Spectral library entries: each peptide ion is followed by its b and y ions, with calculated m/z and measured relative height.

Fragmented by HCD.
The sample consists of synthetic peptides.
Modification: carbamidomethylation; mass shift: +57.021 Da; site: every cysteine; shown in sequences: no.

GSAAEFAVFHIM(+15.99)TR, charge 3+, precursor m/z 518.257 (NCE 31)
145.061 277 b2+
175.119 168 y1+
216.098 222 b3+
276.167 58 y2+
287.135 122 b4+
337.176 315 y5++
410.710 497 y6++
416.178 41 b5+
423.202 215 y3+
460.245 319 y7++
495.763 658 y8++
536.286 424 y4+
569.297 999 y9++
633.819 585 y10++
669.337 856 y11++
673.345 809 y5+
704.856 239 y12++
820.413 933 y6+
919.482 325 y7+
990.519 212 y8+
1137.587 74 y9+

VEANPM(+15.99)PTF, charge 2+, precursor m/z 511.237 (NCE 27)
166.086 855 y1+
229.118 999 b2+
267.134 204 y2+
300.155 213 b3+
364.187 868 y3+
414.198 254 b4+
608.275 399 y5+
658.286 527 b6+
793.355 51 y7+

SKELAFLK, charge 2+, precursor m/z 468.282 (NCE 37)
147.113 999 y1+
216.134 517 b2+
260.197 876 y2+
345.177 315 b3+
407.265 517 y3+
424.766 101 y7++
458.261 113 b4+
478.302 428 y4+
529.298 170 b5+
591.386 286 y5+
676.366 133 b6+
720.429 558 y6+

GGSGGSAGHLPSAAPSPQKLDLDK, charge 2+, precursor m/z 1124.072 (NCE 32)
147.113 18 y1+
262.140 48 y2+
375.224 85 y3+
490.251 125 y4+
531.216 18 b8+
603.335 131 y5+
668.275 506 b9+
731.430 63 y6+
733.896 19 y14++
781.359 999 b10+
858.968 21 y16++
859.488 24 y7+
878.411 27 b11+
887.478 26 y17++
922.997 17 y18++
936.964 138 b21++
956.541 195 y8+
965.444 35 b12+
993.506 76 b22++
995.024 17 y20++
1036.481 115 b13+
1043.573 20 y9+
1051.019 144 b23++
1067.050 21 y22++
1107.518 245 b14+
1140.626 281 y10+
1211.663 110 y11+
1282.700 39 y12+
1291.603 83 b16+
1369.732 26 y13+
1466.785 742 y14+
1516.714 37 b18+
1579.869 107 y15+
1644.809 22 b19+
1773.949 16 y17+
1872.920 17 b21+
1989.040 18 y20+

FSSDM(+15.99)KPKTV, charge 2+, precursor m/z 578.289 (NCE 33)
118.086 88 y1+
219.134 682 y2+
235.108 802 b2+
347.229 133 y3+
360.210 152 y6++
417.723 100 y7++
437.167 91 b4+
444.282 855 y4+
461.239 468 y8++
469.226 80 b8++
504.755 718 y9++
519.750 252 b9++
572.377 326 y5+
584.202 89 b5+
712.297 106 b6+
719.412 406 y6+
834.439 328 y7+
921.471 999 y8+
937.445 167 b8+
1008.503 668 y9+

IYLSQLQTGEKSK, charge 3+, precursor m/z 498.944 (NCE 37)
147.113 100 y1+
234.145 312 y2+
277.155 840 b2+
325.179 73 y6++
362.240 281 y3+
390.239 79 b3+
445.751 63 y8++
477.271 20 b4+
491.282 96 y4+
509.780 28 y9++
548.304 565 y5+
553.296 224 y10++
605.329 80 b5+
609.838 117 y11++
631.343 87 b11++
649.352 999 y6+
691.370 57 y12++
777.410 399 y7+
890.494 680 y8+
1018.553 117 y9+
1105.585 475 y10+

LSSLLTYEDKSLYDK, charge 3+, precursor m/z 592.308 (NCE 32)
147.113 248 y1+
201.123 897 b2+
262.140 326 y2+
288.155 347 b3+
401.239 87 b4+
425.203 241 y3+
434.724 27 y7++
499.245 45 y8++
538.287 96 y4+
580.777 375 y9++
625.319 296 y5+
631.301 854 y10++
687.843 999 y11++
744.385 288 y12++
753.414 256 y6+
787.901 652 y13++
831.417 784 y14++
868.441 320 y7+
997.484 560 y8+
1160.547 712 y9+
1237.631 22 b11+
1261.595 947 y10+
1374.679 229 y11+

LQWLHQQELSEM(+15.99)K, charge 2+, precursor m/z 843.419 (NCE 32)
147.113 128 y1+
242.150 999 b2+
294.148 357 y2+
423.191 55 y3+
428.229 573 b3+
467.748 17 b7++
510.223 207 y4+
532.270 84 b8++
573.266 205 y9++
588.812 23 b9++
623.307 123 y5+
629.808 48 y10++
632.328 20 b10++
678.372 171 b5+
696.849 9 b11++
722.848 185 y11++
752.349 69 y6+
770.367 12 b12++
786.877 33 y12++
806.431 150 b6+
880.408 81 y7+
934.489 100 b7+
1008.467 136 y8+
1063.532 229 b8+
1145.526 296 y9+
1176.616 155 b9+
1258.610 93 y10+
1263.648 55 b10+
1392.691 79 b11+
1444.689 89 y11+
1539.726 16 b12+

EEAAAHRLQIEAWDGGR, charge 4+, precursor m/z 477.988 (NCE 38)
145.085 3 y3++
175.119 204 y1+
202.598 8 y4++
232.140 92 y2+
259.092 73 b2+
289.162 999 y3+
330.130 45 b3+
401.167 17 b4+
404.189 676 y4+
439.728 48 b8++
503.757 109 b9++
560.299 35 b10++
590.268 135 y5+
609.263 6 b6+
624.820 33 b11++
660.339 15 b12++
661.305 106 y6+
719.371 8 y12++
754.889 7 y13++
765.364 22 b7+
790.348 21 y7+
878.448 20 b8+
1006.506 36 b9+
1248.633 7 b11+

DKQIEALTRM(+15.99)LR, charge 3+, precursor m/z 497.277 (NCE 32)
175.119 61 y1+
244.129 181 b2+
288.203 11 y2+
296.173 2 y4++
346.697 8 y5++
372.188 130 b3+
403.239 15 y6++
438.758 140 y7++
450.245 5 b8++
485.272 32 b4+
503.279 244 y8++
559.821 703 y9++
614.314 9 b5+
623.850 999 y10++
685.352 10 b6+
687.898 6 y11++
692.387 2 y5+
876.508 3 y7+
1055.584 2 b9+